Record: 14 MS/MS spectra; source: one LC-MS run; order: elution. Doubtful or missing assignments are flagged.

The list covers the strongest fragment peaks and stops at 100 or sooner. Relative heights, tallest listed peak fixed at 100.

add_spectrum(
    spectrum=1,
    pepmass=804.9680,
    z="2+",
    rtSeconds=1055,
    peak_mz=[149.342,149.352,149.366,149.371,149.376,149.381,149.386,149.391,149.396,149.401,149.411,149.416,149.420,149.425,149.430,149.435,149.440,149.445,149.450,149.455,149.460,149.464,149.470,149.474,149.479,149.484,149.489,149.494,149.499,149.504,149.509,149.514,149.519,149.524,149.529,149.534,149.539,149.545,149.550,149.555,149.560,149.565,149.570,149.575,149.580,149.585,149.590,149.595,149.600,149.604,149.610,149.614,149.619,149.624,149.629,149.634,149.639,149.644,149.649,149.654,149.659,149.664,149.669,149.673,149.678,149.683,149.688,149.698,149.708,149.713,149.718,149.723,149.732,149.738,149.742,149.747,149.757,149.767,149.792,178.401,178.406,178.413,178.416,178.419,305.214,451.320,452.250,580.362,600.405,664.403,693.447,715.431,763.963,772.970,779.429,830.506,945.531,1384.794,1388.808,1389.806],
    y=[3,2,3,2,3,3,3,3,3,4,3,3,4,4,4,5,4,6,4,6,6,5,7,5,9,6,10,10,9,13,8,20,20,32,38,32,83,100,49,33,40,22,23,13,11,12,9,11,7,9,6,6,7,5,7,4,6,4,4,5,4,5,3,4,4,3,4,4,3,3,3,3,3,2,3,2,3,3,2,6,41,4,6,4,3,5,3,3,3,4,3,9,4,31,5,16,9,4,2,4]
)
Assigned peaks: 451.320 is y1 +K[TMTpro] | 580.362 is y2 +E | 693.447 is y3 +L | 830.506 is y4 +H | 945.531 is y5 +N[Deamidated] | 452.250 is b1 +[TMTpro]-M[Oxidation] | 664.403 is b3 +VI | 779.429 is b4 +N[Deamidated] | 600.405 is b3-CH4SO | 715.431 is b4-CH4SO | 772.970 is p-CH4SO^2 | 305.214 is tag ion
Peptide: [TMTpro]-M[Oxidation]VIN[Deamidated]HLEK[TMTpro]
Confidence: favoured, 70%
Neutral mass: 1607.921 Da

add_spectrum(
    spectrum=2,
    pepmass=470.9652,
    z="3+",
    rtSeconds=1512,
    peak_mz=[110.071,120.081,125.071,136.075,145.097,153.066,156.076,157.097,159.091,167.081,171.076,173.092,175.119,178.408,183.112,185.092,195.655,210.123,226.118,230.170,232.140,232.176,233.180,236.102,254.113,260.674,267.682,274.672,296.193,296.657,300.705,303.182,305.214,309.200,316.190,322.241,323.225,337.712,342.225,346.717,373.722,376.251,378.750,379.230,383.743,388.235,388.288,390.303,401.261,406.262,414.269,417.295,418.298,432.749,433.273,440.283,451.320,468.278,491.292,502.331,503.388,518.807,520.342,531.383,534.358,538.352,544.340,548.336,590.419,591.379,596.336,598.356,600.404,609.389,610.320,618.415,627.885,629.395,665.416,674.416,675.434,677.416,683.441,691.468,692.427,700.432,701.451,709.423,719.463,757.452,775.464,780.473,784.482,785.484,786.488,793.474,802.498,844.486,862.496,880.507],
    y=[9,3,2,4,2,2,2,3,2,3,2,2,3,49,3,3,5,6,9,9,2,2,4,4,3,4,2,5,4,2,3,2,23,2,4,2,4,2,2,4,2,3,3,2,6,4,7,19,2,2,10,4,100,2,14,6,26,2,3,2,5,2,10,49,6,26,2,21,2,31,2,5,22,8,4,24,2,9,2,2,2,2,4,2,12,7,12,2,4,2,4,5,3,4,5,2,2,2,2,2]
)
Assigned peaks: no assignments
Peptide: none found
Neutral mass: 1409.874 Da

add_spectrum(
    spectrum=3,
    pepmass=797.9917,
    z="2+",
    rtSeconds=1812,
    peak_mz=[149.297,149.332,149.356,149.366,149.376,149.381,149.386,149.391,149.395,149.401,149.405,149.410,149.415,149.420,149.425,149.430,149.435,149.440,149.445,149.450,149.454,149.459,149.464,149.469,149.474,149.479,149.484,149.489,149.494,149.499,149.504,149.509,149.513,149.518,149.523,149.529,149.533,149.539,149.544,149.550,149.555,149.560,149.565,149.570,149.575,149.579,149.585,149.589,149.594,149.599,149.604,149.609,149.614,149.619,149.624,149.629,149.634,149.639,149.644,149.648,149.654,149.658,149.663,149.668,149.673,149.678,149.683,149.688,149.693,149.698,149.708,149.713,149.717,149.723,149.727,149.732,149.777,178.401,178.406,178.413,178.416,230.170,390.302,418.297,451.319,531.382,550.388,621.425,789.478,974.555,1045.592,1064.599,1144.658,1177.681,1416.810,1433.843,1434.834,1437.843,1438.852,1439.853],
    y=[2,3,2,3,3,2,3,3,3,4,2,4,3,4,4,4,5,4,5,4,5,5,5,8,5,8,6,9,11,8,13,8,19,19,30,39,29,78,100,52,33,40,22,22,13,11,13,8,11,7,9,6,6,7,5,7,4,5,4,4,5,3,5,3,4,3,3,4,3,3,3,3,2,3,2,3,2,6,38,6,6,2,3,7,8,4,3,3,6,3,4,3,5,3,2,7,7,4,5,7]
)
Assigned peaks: 451.319 is y1 +K[TMTpro] | 550.388 is y2 +V | 621.425 is y3 +A | 1064.599 is y7 | 1177.681 is y8 +L | 418.297 is b1 +[TMTpro]-L | 531.382 is b2 +L | 974.555 is b6 | 1045.592 is b7 +A | 1144.658 is b8 +V | 390.302 is a1 | 789.478 is p-NH3^2
Peptide: [TMTpro]-LLSNQNAVK[TMTpro]
Confidence: uncertain, 40%
Neutral mass: 1593.969 Da

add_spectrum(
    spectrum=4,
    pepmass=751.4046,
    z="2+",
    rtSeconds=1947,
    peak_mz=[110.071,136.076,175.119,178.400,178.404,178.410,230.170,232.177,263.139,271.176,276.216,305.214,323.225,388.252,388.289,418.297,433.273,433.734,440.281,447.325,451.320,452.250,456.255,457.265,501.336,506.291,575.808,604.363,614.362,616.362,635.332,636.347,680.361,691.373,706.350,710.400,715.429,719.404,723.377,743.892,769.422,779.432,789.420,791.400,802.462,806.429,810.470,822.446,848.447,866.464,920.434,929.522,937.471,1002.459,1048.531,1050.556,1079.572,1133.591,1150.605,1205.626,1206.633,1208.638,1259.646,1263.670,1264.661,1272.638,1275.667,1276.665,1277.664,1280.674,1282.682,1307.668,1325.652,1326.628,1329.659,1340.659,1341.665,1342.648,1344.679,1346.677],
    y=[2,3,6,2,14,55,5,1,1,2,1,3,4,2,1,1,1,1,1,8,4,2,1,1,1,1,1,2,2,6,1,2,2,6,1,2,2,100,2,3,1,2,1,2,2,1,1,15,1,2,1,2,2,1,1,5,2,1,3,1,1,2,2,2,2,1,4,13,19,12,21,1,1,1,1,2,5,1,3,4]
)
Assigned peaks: 175.119 is y1 +R | 636.347 is y5 | 723.377 is y6 +S | 822.446 is y7 +V | 937.471 is y8 +D | 1050.556 is y9 +I | 452.250 is b1 +[TMTpro]-M[Oxidation] | 680.361 is b3 +ID | 779.432 is b4 +V | 866.464 is b5 +S | 271.176 is y2-NH3 | 456.255 is y4-NH3 | 706.350 is y6-NH3 | 501.336 is b2-CH4SO | 616.362 is b3-CH4SO | 715.429 is b4-CH4SO | 802.462 is b5-CH4SO | 848.447 is b5-H2O | 1079.572 is b7-CH4SO | 1150.605 is b8-CH4SO | 719.404 is p-CH4SO^2 | 136.076 is imm Y | 305.214 is tag ion
Peptide: [TMTpro]-M[Oxidation]IDVSYNAIR
Confidence: probable, 90%
Modified residues: a TMTpro tag on the N-terminus and oxidation on M1
Explained intensity: 42%
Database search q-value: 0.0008
Species: Homo sapiens
Neutral mass: 1500.795 Da

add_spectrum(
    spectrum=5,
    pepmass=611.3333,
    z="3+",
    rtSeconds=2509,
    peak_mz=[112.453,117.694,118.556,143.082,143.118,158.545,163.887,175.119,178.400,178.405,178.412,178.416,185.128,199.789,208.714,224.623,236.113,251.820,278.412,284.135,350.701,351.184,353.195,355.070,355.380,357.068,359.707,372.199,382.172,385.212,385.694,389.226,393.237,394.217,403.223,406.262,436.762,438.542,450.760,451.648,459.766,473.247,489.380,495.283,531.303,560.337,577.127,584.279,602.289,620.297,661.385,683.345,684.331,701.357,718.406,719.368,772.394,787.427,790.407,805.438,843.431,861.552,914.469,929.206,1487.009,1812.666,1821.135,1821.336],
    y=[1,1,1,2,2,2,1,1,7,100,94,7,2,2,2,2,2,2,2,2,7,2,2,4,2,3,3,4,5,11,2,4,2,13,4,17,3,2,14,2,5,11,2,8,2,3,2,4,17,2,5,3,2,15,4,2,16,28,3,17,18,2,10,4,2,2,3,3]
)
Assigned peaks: no assignments
Peptide: not identified
Neutral mass: 1830.978 Da

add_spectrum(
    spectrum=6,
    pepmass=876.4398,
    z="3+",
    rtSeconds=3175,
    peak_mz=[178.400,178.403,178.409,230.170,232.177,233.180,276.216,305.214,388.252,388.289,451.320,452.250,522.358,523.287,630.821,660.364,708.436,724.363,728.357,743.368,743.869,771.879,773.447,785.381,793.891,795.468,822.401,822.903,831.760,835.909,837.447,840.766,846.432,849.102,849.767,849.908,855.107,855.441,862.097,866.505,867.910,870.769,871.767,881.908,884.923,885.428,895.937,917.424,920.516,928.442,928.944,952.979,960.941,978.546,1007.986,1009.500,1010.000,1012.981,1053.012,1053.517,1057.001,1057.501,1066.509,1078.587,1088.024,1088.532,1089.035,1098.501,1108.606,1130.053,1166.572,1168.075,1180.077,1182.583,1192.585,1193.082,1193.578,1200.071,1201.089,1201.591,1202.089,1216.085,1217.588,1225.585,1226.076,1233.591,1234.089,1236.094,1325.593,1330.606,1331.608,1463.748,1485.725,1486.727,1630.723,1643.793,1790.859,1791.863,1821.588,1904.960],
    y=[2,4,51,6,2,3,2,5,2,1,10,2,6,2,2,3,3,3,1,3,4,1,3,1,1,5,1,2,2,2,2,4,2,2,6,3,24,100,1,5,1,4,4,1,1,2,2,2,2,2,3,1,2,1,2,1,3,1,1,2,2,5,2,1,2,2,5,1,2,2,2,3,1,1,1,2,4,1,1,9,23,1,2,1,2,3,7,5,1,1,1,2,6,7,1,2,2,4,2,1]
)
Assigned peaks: 451.320 is y1 +K[TMTpro] | 522.358 is y2 +A | 708.436 is y3 +W | 795.468 is y4 +S | 866.505 is y5 +A | 1108.606 is y7 +NQ | 1485.725 is y10 +PEE[Cation:Na] | 743.368 is y10^2 | 793.891 is y11^2 +T | 1643.793 is y12 +G | 822.401 is y12^2 | 1790.859 is y13 +F | 895.937 is y13^2 | 1009.500 is y15^2 +NI | 1053.012 is y16^2 +S | 1088.532 is y17^2 +A | 452.250 is b1 +[TMTpro]-M[Oxidation] | 523.287 is b2 +A | 724.363 is b4 +SN | 837.447 is b5 +I | 785.381 is y11-NH3^2 | 660.364 is b4-CH4SO | 773.447 is b5-CH4SO | 920.516 is b6-CH4SO | 1078.587 is b8-CH4SO | 855.107 is p-CH4SO^3 | 870.769 is p-NH3^3 | 305.214 is tag ion | 743.869 is y10^2 13C | 822.903 is y12^2 13C | 1010.000 is y15^2 13C | 1053.517 is y16^2 13C | 1089.035 is y17^2 13C | 1486.727 is y10 13C | 1791.863 is y13 13C
Peptide: [TMTpro]-M[Oxidation]ASNIFGTPEENQASWAK[TMTpro] with a sodium ion in place of a proton (+21.982 Da) (unlocalised)
Confidence: probable, 90%
Species: Homo sapiens
Neutral mass: 2626.298 Da

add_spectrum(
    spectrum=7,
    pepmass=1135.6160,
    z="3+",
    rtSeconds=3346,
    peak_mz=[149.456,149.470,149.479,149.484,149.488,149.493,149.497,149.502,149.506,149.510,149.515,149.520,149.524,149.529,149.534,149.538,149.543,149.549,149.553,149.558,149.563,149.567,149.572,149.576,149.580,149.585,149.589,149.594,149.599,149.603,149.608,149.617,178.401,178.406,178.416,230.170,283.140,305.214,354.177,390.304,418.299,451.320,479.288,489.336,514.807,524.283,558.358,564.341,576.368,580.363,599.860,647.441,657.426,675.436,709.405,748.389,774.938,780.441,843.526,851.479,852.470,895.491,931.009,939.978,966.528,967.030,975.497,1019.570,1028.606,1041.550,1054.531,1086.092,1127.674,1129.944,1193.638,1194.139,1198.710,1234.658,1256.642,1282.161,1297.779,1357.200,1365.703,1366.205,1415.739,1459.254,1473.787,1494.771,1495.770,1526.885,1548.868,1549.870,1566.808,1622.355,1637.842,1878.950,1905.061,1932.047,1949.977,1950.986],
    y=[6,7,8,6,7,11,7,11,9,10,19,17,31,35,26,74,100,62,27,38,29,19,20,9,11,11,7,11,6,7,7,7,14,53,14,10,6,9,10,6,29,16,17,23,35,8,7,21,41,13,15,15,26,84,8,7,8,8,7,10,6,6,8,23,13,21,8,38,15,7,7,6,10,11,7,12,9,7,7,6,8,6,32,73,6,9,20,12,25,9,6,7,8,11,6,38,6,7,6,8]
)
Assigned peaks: no assignments
Peptide: no confident match
Neutral mass: 3403.826 Da

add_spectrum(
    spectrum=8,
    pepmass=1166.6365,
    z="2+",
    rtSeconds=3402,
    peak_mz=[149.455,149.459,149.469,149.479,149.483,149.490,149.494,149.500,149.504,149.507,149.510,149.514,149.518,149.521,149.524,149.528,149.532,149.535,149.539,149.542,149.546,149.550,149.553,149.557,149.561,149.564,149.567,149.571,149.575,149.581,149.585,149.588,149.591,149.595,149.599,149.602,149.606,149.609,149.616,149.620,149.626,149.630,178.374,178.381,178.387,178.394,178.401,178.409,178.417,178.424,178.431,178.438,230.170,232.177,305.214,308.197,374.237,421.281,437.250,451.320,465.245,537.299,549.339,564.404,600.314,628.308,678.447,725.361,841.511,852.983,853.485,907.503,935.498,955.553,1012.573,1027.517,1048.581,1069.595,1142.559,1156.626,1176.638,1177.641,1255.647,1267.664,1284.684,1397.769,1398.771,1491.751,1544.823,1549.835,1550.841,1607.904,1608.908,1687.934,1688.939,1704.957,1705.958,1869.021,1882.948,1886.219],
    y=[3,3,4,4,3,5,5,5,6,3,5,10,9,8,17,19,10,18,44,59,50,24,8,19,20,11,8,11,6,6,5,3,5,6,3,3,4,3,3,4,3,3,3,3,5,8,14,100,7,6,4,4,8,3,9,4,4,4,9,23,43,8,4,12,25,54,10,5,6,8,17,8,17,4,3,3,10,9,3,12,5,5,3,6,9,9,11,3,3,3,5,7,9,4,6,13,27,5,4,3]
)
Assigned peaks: 451.320 is y1 +K[TMTpro] | 564.404 is y2 +L | 678.447 is y3 +N | 841.511 is y4 +Y | 955.553 is y5 +N | 1012.573 is y6 +G | 1069.595 is y7 +G | 1156.626 is y8 +S | 1284.684 is y9 +Q | 1397.769 is y10 +I | 1607.904 is y12 +PI | 1704.957 is y13 +P | 852.983 is y13^2 | 465.245 is b1 +[TMTpro]-C[Carbamidomethyl] | 628.308 is b2 +Y | 725.361 is b3 +P | 935.498 is b5 +PI | 1048.581 is b6 +I | 1176.638 is b7 +Q | 1491.751 is b11 | 1267.664 is y9-NH3 | 1687.934 is y13-NH3 | 437.250 is a1 | 600.314 is a2 | 907.503 is a5 | 308.197 is internal-PPI | 421.281 is internal-PPII | 549.339 is internal-PPIIQ | 305.214 is tag ion | 1177.641 is b7 13C | 1398.771 is y10 13C | 1608.908 is y12 13C | 1688.939 is y13-NH3 13C | 1705.958 is y13 13C
Peptide: [TMTpro]-C[Carbamidomethyl]YPPIIQSGGNYNLK[TMTpro]
Confidence: secure, 99%
Modified residues: a TMTpro tag on the N-terminus, carbamidomethylation on C1 and a TMTpro tag on K15
Explained intensity: 37%
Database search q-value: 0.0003
Species: Homo sapiens
Neutral mass: 2331.258 Da

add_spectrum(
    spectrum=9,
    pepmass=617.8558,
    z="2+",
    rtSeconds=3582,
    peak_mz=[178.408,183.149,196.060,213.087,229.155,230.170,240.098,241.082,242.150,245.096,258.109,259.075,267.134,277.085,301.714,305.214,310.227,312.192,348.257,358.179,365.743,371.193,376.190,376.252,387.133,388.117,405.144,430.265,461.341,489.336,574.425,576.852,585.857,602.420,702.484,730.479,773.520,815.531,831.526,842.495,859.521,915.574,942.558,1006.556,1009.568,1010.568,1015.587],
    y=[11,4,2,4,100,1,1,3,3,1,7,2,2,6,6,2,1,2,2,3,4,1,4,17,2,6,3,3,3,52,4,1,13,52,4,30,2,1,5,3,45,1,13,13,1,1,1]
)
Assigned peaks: 229.155 is y2 +PL | 376.190 is y3 +M[Oxidation] | 376.252 is b1 +[TMTpro]-A | 489.336 is b2 +L | 602.420 is b3 +L | 730.479 is b4 +Q | 859.521 is b5 +E | 1006.556 is b6 +M[Oxidation] | 312.192 is y3-CH4SO | 358.179 is y3-H2O | 842.495 is b5-NH3 | 942.558 is b6-CH4SO | 348.257 is a1 | 461.341 is a2 | 574.425 is a3 | 702.484 is a4 | 831.526 is a5 | 585.857 is p-CH4SO^2 | 240.098 is internal-QE-H2O | 242.150 is internal-LQ | 245.096 is internal-M[Oxidation]P | 258.109 is internal-QE | 259.075 is internal-EM[Oxidation]-H2O | 277.085 is internal-EM[Oxidation] | 371.193 is internal-LQE | 387.133 is internal-QEM[Oxidation]-H2O | 405.144 is internal-QEM[Oxidation] | 305.214 is tag ion
Peptide: [TMTpro]-ALLQEM[Oxidation]PL
Confidence: secure, 99%
Modified residues: a TMTpro tag on the N-terminus and oxidation on M6
Explained intensity: 88%
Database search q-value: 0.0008
Species: Homo sapiens
Neutral mass: 1233.697 Da

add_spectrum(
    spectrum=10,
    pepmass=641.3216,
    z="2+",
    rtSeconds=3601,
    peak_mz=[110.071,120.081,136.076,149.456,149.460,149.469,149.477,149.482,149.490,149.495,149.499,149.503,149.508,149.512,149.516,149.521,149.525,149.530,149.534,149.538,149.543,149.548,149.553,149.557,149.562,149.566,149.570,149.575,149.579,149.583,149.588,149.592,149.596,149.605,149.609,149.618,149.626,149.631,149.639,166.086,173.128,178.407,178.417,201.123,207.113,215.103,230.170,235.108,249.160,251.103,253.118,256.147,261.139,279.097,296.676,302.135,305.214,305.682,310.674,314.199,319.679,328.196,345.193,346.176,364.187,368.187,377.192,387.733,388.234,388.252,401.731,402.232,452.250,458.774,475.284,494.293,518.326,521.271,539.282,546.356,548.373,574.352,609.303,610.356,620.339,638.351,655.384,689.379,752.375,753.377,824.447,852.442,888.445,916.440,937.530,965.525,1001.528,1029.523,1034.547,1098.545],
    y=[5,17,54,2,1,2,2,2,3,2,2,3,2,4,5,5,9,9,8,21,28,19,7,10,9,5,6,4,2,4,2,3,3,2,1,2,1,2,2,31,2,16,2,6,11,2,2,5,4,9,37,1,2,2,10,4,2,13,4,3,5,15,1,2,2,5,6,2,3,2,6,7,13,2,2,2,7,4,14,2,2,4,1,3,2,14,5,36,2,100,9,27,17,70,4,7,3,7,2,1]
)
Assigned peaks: 166.086 is y1 +F | 253.118 is y2 +S | 452.250 is b1 +[TMTpro]-M[Oxidation] | 539.282 is b2 +S | 638.351 is b3 +V | 753.377 is b4 +D | 916.440 is b5 +Y | 1029.523 is b6 +I | 235.108 is y2-H2O | 475.284 is b2-CH4SO | 521.271 is b2-H2O | 574.352 is b3-CH4SO | 620.339 is b3-H2O | 689.379 is b4-CH4SO | 852.442 is b5-CH4SO | 965.525 is b6-CH4SO | 1098.545 is b7-H2O | 610.356 is a3 | 888.445 is a5 | 1001.528 is a6 | 173.128 is internal-IS-CO | 201.123 is internal-IS | 215.103 is internal-VD | 251.103 is internal-DY-CO | 279.097 is internal-DY | 302.135 is internal-SVD | 346.176 is internal-YIS-H2O | 364.187 is internal-YIS | 120.081 is imm F | 136.076 is imm Y | 305.214 is tag ion
Peptide: [TMTpro]-M[Oxidation]SVDYISF
Confidence: secure, 99%
Modified residues: a TMTpro tag on the N-terminus and oxidation on M1
Explained intensity: 58%
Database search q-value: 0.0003
Species: Homo sapiens
Neutral mass: 1280.629 Da

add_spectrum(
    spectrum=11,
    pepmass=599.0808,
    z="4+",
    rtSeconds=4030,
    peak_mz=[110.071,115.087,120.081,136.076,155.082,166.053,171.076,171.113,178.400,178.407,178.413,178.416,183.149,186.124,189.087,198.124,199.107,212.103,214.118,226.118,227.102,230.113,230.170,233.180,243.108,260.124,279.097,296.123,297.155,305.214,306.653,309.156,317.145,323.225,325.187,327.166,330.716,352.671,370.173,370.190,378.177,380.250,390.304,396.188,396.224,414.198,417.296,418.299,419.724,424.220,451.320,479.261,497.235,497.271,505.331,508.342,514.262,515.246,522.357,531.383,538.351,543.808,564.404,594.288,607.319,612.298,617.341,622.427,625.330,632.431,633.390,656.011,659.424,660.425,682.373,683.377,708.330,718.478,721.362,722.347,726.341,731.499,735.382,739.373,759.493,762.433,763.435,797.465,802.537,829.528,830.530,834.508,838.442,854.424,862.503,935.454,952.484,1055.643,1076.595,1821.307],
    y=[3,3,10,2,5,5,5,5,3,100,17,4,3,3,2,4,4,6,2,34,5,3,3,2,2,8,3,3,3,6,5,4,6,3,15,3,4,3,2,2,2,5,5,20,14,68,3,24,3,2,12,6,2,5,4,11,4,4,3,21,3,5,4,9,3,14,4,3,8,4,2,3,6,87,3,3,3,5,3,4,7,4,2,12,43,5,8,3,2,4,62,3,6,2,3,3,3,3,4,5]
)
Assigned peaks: 189.087 is y2 +T[Dehydrated]S | 260.124 is y3 +A | 317.145 is y4 +G | 414.198 is y5 +P | 515.246 is y6 +T | 612.298 is y7 +P | 726.341 is y8 +N | 418.299 is b1 +[TMTpro]-I | 531.383 is b2 +I | 660.425 is b3 +E | 759.493 is b4 +V | 830.530 is b5 +A | 1055.643 is b7 +PQ | 171.076 is y2-H2O | 396.188 is y5-H2O | 497.235 is y6-H2O | 594.288 is y7-H2O | 708.330 is y8-H2O | 390.304 is a1 | 632.431 is a3 | 731.499 is a4 | 802.537 is a5 | 155.082 is internal-PG | 171.113 is internal-VA | 186.124 is internal-NV-CO | 198.124 is internal-PQ-CO | 199.107 is internal-PT | 212.103 is internal-NP | 214.118 is internal-NV | 226.118 is internal-PQ | 230.113 is internal-TQ | 243.108 is internal-QN | 297.155 is internal-APQ | 309.156 is internal-PGAT[Dehydrated] | 325.187 is internal-PQV | 327.166 is internal-TPGA | 396.224 is internal-VAPQ | 424.220 is internal-PTPGA | 497.271 is internal-PQVAT | 625.330 is internal-PQVATQ | 305.214 is tag ion
Peptide: [TMTpro]-IIEVAPQVATQNVNPTPGAT[Dehydrated]S
Confidence: uncertain, 55%
Other contenders: [TMTpro]-IIEVAPQVATQNVNPTPGATS[Dehydrated] [outside chance, 35%]
The site of the modification is ambiguous.
Species: Homo sapiens
Neutral mass: 2392.294 Da

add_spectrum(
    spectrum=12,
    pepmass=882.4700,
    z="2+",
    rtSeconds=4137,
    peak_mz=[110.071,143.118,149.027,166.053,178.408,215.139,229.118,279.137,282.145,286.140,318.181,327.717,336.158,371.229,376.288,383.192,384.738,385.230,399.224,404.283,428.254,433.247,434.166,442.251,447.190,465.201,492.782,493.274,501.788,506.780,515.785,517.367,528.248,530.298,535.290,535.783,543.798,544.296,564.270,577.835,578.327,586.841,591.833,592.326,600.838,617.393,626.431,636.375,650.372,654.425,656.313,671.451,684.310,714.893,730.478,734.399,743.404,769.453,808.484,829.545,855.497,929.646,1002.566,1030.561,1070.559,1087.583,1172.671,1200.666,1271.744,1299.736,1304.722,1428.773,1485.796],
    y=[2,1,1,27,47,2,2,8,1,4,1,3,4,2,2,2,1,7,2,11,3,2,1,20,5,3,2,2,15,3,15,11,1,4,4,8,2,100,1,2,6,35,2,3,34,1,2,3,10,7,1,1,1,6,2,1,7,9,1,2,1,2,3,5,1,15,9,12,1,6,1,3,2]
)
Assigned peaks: 166.053 is y1 +M[Oxidation] | 279.137 is y2 +L | 336.158 is y3 +G | 465.201 is y4 +E | 564.270 is y5 +V | 404.283 is b1 +[TMTpro]-V | 517.367 is b2 +I | 654.425 is b3 +H | 769.453 is b4 +D | 1030.561 is b6 +NF | 515.785 is b6^2 | 1087.583 is b7 +G | 544.296 is b7^2 | 1200.666 is b8 +I | 600.838 is b8^2 | 1299.736 is b9 +V | 650.372 is b9^2 | 1428.773 is b10 +E | 714.893 is b10^2 | 1485.796 is b11 +G | 743.404 is b11^2 | 215.139 is y2-CH4SO | 447.190 is y4-H2O | 506.780 is b6-H2O^2 | 1070.559 is b7-NH3 | 535.290 is b7-H2O^2 | 535.783 is b7-NH3^2 | 591.833 is b8-H2O^2 | 592.326 is b8-NH3^2 | 734.399 is b11-H2O^2 | 376.288 is a1 | 626.431 is a3 | 1002.566 is a6 | 1172.671 is a8 | 1271.744 is a9 | 229.118 is internal-VE | 286.140 is internal-VEG | 318.181 is internal-FGI | 399.224 is internal-GIVE | 434.166 is internal-DNFG | 110.071 is imm H
Peptide: [TMTpro]-VIHDNFGIVEGLM[Oxidation]
Confidence: secure, 99%
Modified residues: a TMTpro tag on the N-terminus and oxidation on M13
Explained intensity: 67%
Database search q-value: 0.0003
Species: Homo sapiens
Neutral mass: 1762.925 Da

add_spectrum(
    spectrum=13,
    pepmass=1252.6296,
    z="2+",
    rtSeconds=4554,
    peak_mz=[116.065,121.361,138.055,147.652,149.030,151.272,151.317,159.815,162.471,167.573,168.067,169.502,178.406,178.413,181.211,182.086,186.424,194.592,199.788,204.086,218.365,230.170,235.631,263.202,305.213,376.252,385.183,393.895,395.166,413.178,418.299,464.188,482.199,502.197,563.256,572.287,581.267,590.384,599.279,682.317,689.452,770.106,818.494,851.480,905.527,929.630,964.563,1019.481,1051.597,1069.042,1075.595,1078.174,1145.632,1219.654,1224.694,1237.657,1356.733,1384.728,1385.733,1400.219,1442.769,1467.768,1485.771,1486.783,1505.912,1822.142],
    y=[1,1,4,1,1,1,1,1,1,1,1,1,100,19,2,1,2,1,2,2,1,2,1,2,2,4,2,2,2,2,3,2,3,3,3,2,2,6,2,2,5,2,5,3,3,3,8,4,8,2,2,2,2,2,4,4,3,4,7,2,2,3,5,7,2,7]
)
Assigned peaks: 1019.481 is y12 | 376.252 is b1 +[TMTpro]-A | 590.384 is b3 +TL | 689.452 is b4 +V | 818.494 is b5 +E | 905.527 is b6 +S | 1237.657 is b10 | 1384.728 is b11 +F | 1485.771 is b12 +T | 1075.595 is b8-H2O | 1219.654 is b10-H2O | 1467.768 is b12-H2O | 1356.733 is a11 | 305.213 is tag ion | 1385.733 is b11 13C | 1486.783 is b12 13C
Peptide: [TMTpro]-ATLVESSTSGFTPGGGGSSVSMIA
Confidence: probable, 90%
Modified residues: a TMTpro tag on the N-terminus
Explained intensity: 23%
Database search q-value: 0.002
Species: Homo sapiens
Neutral mass: 2503.245 Da

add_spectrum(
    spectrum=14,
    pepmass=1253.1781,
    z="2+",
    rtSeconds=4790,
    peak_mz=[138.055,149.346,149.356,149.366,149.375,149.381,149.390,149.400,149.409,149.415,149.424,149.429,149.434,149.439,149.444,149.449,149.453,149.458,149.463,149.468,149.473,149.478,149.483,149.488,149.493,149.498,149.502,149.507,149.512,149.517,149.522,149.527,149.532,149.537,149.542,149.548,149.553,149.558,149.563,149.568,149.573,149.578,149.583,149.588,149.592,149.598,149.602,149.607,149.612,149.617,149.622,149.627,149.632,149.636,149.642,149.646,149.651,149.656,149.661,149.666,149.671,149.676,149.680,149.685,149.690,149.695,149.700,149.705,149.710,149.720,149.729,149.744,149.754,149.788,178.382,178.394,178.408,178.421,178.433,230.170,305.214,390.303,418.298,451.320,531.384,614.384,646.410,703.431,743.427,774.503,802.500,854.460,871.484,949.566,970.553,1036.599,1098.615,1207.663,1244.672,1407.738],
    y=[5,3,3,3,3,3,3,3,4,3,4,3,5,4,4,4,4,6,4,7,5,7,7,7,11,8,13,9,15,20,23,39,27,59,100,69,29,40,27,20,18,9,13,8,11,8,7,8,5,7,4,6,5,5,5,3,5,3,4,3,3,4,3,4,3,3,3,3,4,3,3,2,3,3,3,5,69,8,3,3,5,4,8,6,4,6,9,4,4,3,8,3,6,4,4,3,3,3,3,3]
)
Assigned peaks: 451.320 is y1 +K[TMTpro] | 614.384 is y2 +Y | 743.427 is y3 +E | 871.484 is y4 +Q | 970.553 is y5 +V | 1098.615 is y6 +Q | 418.298 is b1 +[TMTpro]-I | 531.384 is b2 +L | 646.410 is b3 +D | 703.431 is b4 +G | 802.500 is b5 +V | 949.566 is b6 +F | 1036.599 is b7 +S | 1207.663 is b9 +GN | 1407.738 is b11 +AE | 854.460 is y4-NH3 | 390.303 is a1 | 774.503 is a5 | 1244.672 is p-NH3^2 | 305.214 is tag ion
Peptide: [TMTpro]-ILDGVFSGNAEQVQEYK[TMTpro]
Confidence: probable, 90%
Modified residues: a TMTpro tag on the N-terminus and a TMTpro tag on K17
Explained intensity: 9%
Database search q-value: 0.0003
Species: Homo sapiens
Neutral mass: 2504.342 Da

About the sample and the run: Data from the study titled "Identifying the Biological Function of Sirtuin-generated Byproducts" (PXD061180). Sample species: Homo sapiens. Sample conditions: strain: HCT116; material: cell lysate; extract: soluble fraction after 48-58 °C heat gradient; multiplexed treatments: water control, O-acetyl-ADP-ribose, ADP-ribose, nicotinamide, NAD, AMP (1 mM each). Digestion: trypsin. The mass spectrometer used was Orbitrap Fusion Lumos, with HCD as the fragmentation method.